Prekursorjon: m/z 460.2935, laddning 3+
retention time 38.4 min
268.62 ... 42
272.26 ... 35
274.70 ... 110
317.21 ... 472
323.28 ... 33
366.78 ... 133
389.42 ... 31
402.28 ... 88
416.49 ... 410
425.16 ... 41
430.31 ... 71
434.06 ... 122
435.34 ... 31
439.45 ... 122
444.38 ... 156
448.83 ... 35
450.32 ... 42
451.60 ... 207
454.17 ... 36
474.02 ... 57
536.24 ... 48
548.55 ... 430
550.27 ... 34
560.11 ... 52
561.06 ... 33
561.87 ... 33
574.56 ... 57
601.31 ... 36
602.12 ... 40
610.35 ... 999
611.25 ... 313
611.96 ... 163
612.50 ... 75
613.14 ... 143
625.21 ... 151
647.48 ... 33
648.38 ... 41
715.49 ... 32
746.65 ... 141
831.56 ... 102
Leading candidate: [+304.2071]-RSPSPVK[+304.2071] (prob. 0.95)
Elemental formula: C49[13C]14H109N13[15N]4O16
Theoretical neutral mass: 1377.8589 Da
Error: -0.2 ppm
Matched intensity: 27%
Bonds covered: 3 of 6
From protein: Fibroblast growth factor 5 (Fgf5, P15656)
Order taken from the database: R1-S2, P3-S4, P5-V6
Assignments: b2^2+ at 274.70 | b4^2+ at 366.78 | y5^2+ at 416.49 | y1 at 451.60 | b2 at 548.55 | y3 at 647.48 | y5 at 831.56

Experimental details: Taxonomy: Mus musculus. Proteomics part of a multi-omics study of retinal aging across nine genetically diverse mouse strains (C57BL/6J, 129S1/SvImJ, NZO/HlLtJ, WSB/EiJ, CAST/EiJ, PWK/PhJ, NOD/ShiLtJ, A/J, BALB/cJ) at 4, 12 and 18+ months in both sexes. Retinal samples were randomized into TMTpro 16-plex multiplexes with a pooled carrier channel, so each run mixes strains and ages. Enzyme: trypsin. MS2 spectra: CID, acquired on Orbitrap Eclipse. Fragment masses are of low resolution, good to about 0.5 m/z.